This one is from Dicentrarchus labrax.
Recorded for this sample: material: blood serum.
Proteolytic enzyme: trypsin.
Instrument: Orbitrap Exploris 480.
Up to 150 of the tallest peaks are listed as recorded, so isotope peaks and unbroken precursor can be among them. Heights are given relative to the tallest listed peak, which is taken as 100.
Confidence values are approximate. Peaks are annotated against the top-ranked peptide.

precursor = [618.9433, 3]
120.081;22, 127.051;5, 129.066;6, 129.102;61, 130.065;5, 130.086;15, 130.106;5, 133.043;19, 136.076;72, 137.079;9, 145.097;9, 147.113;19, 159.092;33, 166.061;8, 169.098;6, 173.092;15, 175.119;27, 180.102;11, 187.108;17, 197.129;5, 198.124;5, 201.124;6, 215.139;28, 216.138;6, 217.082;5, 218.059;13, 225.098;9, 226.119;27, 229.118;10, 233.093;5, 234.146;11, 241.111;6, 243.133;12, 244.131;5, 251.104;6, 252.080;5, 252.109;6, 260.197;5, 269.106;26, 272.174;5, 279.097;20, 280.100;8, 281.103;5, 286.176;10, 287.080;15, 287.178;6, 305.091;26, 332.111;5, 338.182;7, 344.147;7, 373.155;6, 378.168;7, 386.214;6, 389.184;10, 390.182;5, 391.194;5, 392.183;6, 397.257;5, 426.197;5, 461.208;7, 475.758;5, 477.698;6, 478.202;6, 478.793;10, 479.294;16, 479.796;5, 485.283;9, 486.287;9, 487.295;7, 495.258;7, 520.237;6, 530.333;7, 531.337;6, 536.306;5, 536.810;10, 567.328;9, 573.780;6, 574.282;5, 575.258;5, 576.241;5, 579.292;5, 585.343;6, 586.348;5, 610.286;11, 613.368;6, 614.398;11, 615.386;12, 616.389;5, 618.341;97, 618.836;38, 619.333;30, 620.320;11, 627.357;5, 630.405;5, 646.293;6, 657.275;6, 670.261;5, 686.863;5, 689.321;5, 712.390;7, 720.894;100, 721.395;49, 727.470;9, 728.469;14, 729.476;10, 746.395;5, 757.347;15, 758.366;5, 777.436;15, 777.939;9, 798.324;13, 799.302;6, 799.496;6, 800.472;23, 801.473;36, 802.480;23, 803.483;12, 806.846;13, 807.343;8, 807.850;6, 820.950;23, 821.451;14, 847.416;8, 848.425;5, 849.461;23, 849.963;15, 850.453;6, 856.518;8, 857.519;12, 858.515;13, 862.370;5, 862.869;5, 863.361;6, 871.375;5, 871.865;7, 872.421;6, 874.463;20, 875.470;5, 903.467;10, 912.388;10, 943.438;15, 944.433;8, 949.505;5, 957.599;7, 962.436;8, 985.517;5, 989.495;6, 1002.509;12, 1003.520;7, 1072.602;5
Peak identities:
147.113 → y1 +K
234.146 → y2 +S
495.258 → y4 +NF
610.286 → y5 +D
757.347 → y6 +F
943.438 → y7 +W
806.846 → y12 2+
871.375 → y13 2+ +E
243.133 → b2 +LE
646.293 → b5 +C[Carbamidomethyl]KD
912.388 → b7 +EH
129.102 → y1-H2O
130.086 → y1-NH3
216.138 → y2-H2O
798.324 → y12-NH3 2+
862.370 → y13-H2O 2+
215.139 → a2
120.081 → immonium F
133.043 → immonium C(cam)
159.092 → immonium W
130.106 → y1-H2O M+1
807.343 → y12 2+ M+1
807.850 → y12 2+ M+2
862.869 → y13-H2O 2+ M+1
944.433 → y7 M+1
Sequence: LEC[Carbamidomethyl]KDEHWFDNFSK
ID confidence: 0.99
Competing matches: n/a
Mods: carbamidomethylation on C3; Mass error: +2.0 ppm; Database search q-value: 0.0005; Organism: Dicentrarchus labrax; Neutral mass: 1853.808 Da